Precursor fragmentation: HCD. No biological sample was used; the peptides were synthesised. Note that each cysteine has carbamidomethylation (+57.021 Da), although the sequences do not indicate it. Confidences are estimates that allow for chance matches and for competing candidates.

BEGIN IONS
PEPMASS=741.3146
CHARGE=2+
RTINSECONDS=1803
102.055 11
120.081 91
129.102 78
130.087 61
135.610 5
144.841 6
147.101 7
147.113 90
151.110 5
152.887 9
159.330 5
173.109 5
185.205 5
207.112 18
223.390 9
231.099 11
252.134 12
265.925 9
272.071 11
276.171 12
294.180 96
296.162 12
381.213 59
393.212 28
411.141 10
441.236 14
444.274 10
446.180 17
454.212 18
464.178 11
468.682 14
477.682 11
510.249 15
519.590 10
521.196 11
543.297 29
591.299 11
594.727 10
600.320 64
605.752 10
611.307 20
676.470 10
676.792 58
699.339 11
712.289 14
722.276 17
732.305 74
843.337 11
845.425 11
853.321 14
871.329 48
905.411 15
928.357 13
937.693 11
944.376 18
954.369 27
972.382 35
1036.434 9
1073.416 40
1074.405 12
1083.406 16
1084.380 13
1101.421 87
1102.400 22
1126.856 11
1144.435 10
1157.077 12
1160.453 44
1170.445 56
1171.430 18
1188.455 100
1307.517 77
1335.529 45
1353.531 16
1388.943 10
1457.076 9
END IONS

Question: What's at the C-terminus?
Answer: It is lysine (K).

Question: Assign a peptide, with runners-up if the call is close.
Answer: ECRMYMTESFK (confidence 99%)

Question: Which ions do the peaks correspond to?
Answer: 102.055 is a1+, 120.081 is imm F, 129.102 is y1-H2O+, 130.087 is y1-NH3+, 147.113 is y1+, 231.099 is int TE, 272.071 is b2-H2O+, 276.171 is y2-H2O+, 294.180 is y2+, 381.213 is y3+, 446.180 is b3+, 477.682 is b7-H2O++, 510.249 is y4+, 594.727 is b9++, 611.307 is y5+, 676.792 is y10++, 722.276 is b5-H2O+, 732.305 is parent-H2O++, 843.337 is a6+, 853.321 is b6-H2O+, 871.329 is b6+, 905.411 is y7+, 944.376 is a7+, 954.369 is b7-H2O+, 972.382 is b7+, 1036.434 is y8+, 1073.416 is a8+, 1083.406 is b8-H2O+, 1084.380 is b8-NH3+, 1101.421 is b8+, 1160.453 is a9+, 1170.445 is b9-H2O+, 1171.430 is b9-NH3+, 1188.455 is b9+, 1307.517 is a10+, 1335.529 is b10+

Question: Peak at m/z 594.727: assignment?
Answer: That's b9++ at m/z 594.727, in other words the first 9 residues (ECRMYMTES), charge 2+.